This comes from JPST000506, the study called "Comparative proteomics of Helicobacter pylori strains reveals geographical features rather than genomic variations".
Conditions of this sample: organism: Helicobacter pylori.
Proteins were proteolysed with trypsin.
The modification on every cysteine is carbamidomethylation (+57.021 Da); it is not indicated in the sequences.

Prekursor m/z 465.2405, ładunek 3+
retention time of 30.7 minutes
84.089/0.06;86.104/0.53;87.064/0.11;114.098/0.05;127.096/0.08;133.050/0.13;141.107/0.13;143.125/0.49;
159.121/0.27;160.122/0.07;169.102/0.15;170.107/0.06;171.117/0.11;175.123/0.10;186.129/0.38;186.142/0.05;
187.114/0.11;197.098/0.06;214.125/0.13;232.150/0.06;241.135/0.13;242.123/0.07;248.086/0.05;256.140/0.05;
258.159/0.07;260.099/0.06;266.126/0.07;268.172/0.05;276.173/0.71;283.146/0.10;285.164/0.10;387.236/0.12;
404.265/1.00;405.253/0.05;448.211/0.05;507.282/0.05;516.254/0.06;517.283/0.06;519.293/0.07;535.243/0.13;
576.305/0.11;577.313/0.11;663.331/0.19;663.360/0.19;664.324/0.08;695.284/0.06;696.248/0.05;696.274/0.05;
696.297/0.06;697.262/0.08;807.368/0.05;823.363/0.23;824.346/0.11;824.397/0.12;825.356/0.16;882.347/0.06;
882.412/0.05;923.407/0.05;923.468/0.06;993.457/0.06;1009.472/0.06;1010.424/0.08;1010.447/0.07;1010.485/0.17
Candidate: GLDVSVCSGDTRK, highly likely or GLNVSVCSGDTRK selected as M+1, less likely
Monoisotopic mass: 1392.6667 Da | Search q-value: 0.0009 | Source protein: DUF1104 domain-containing protein (EC574_01600, A0A438ZM52) | Location: 112-124 | Species: Helicobacter pylori | Residues the ladder does not order: G1-V4, S5-V6, T11-K13
Matched peaks, assuming the first: 404.27 (y3), 519.29 (y4), 576.31 (y5), 663.33 (y6), 823.36 (y7), 1009.47 (y9), 387.24 (y3-NH3)